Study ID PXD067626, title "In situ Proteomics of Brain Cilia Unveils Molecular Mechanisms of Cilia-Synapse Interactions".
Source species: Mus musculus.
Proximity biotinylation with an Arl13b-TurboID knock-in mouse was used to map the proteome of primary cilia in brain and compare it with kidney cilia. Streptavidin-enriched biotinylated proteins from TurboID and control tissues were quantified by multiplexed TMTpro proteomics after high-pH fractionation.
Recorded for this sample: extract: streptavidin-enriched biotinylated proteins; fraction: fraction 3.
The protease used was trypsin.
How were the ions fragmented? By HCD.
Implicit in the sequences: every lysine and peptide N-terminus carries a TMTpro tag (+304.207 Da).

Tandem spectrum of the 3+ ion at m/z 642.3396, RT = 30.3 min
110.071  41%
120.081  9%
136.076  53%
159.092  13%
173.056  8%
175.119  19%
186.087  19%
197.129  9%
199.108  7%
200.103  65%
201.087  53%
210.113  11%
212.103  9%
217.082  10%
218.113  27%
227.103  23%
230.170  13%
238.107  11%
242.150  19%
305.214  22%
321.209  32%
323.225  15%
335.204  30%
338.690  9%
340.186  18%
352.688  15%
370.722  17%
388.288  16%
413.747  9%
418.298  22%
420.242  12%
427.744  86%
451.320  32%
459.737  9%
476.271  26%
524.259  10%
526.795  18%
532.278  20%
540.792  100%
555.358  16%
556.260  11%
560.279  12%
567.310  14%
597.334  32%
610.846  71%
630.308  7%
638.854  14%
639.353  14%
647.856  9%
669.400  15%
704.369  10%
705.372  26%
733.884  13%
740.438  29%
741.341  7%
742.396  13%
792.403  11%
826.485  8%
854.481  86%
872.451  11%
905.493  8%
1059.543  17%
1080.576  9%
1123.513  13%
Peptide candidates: {"IHNANPELTDGQIQA": 0.99}
Mods: only the fixed ones
Error: -0.3 ppm
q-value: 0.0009
Taxon: Mus musculus
Stretches of unproven order: Q12-I13, Q14-A15
Marked peaks: 110.071: imm(H), 173.056: DG internal, 186.087: NA internal, 199.108: PE-28 internal, 200.103: y2-18, 201.087: y2-17, 212.103: NP internal, 217.082: TD internal, 218.113: y2, 227.103: PE internal, 242.150: QI internal, 305.214: intact tag, 335.204: b3(2+), 340.186: PEL internal, 370.722: b4(2+), 418.298: b1, 427.744: b5(2+), 476.271: b6(2+), 532.278: b7-17(2+), 540.792: b7(2+), 555.358: b2, 556.260: PELTD internal, 597.334: b8(2+), 638.854: b9-18(2+), 639.353: b9-18(2+) iso1, 647.856: b9(2+), 669.400: b3, 705.372: b10(2+), 733.884: b11(2+), 740.438: b4, 826.485: a5, 854.481: b5, 1080.576: b7